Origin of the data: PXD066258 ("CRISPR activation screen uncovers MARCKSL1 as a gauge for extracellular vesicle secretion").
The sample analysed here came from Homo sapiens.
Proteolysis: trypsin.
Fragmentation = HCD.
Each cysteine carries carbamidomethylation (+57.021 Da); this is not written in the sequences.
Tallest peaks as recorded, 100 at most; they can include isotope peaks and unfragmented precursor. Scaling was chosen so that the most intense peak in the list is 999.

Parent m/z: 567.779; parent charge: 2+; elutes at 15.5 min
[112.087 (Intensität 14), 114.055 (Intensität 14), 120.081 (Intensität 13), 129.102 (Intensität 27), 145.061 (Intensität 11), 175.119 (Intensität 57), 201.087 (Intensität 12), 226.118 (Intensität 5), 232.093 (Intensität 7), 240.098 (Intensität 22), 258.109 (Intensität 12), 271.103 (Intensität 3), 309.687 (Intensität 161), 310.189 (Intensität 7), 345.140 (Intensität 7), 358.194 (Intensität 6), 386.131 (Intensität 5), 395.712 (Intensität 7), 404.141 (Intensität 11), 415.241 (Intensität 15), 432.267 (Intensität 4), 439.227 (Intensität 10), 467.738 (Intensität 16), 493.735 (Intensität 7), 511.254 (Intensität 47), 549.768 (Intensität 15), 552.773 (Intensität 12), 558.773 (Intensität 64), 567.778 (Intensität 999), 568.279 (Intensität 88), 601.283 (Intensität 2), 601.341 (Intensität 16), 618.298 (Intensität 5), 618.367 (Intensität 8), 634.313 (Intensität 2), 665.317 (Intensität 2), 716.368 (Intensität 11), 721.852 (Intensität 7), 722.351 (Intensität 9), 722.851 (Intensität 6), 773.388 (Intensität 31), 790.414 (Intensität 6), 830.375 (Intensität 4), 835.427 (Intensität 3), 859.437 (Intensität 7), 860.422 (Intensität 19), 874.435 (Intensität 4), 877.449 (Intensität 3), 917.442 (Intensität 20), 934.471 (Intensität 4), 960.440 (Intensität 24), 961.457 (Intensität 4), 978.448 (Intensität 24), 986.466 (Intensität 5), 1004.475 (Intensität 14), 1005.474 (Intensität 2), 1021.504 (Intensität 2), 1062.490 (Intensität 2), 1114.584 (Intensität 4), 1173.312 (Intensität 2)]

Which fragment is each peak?
175.119 y1 +R, 432.267 y3 +TR, 618.367 y5 +SV, 309.687 y5++, 790.414 y7 +GD, 395.712 y7++, 877.449 y8 +S, 439.227 y8++, 934.471 y9 +G, 467.738 y9++, 1021.504 y10 +S, 511.254 y10++, 114.055 b1 +[+42.0106]-A, 201.087 b2 +S, 258.109 b3 +G, 345.140 b4 +S, 960.440 b10, 415.241 y3-NH3, 601.341 y5-NH3, 716.368 y6-NH3, 358.194 y6-H2O++, 773.388 y7-NH3, 859.437 y8-H2O, 860.422 y8-NH3, 917.442 y9-NH3, 1004.475 y10-NH3, 240.098 b3-H2O, 558.773 precursor-H2O++, 567.778 precursor++, 145.061 internal-SG, 232.093 internal-SGS, 112.087 R-NH3 immonium, 310.189 y5++ 13C, 568.279 precursor++ 13C, 1005.474 y10-NH3 13C

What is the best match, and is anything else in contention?
[+42.0106]-ASGSGDSVTRR
Confidence in the match: 99%

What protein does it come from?
Symplekin (SYMPK, Q92797), residues 2 to 12.

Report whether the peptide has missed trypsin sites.
Missed cleavages: 1; C-terminal to R10.

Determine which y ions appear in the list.
y1, y3, y5, y7, y8, y9 and y10.